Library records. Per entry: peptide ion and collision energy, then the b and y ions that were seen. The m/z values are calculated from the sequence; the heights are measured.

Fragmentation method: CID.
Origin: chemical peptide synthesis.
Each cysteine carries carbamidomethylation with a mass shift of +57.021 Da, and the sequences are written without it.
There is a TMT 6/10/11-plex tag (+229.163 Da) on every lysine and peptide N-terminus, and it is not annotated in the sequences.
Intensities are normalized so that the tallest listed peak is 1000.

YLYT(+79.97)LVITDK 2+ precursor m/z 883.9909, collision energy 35
376.276 1000 y1+
393.234 130 b1+
491.303 60 y2+
506.318 170 b2+
592.350 220 y3+
669.381 200 b3+
687.878 10 y9++
705.434 530 y4+
804.503 370 y5+
850.395 30 b4+
917.587 570 y6+
963.479 50 b5+
1062.547 260 b6+
1098.601 60 y7+
1175.631 120 b7+
1261.664 60 y8+
1276.679 90 b8+
1374.748 50 y9+
1391.706 170 b9+

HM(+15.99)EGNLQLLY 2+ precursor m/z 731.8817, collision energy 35
408.249 20 y3+
464.231 30 b6++
514.265 20 b2+
528.261 360 b7++
584.803 1000 b8++
641.345 520 b9++
643.307 10 b3+
700.329 40 b4+
814.372 10 b5+
927.456 40 b6+
1055.514 50 b7+
1168.598 20 b8+

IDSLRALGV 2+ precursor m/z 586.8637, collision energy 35
175.108 20 y2+
288.192 10 y3+
343.254 110 b1+
407.753 350 b5++
443.271 110 b6++
458.281 860 b2+
499.813 200 b7++
515.330 40 y5+
528.324 230 b8++
545.313 110 b3+
628.414 60 y6+
658.397 120 b4+
715.446 1000 y7+
814.498 10 b5+
830.473 370 y8+
998.620 30 b7+

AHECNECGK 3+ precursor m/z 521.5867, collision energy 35
284.158 70 b3++
297.168 60 y3++
361.689 40 y4++
364.173 180 b4++
376.276 130 y1+
418.710 90 y5++
421.195 430 b5++
433.297 640 y2+
438.266 240 b2+
485.716 1000 b6++
498.726 200 y6++
563.247 60 y7++
565.731 310 b7++
567.309 140 b3+
593.328 600 y3+
594.242 240 b8++
631.776 20 y8++
722.370 120 y4+
727.339 110 b4+
836.413 90 y5+
841.382 60 b5+
970.425 50 b6+
996.444 20 y6+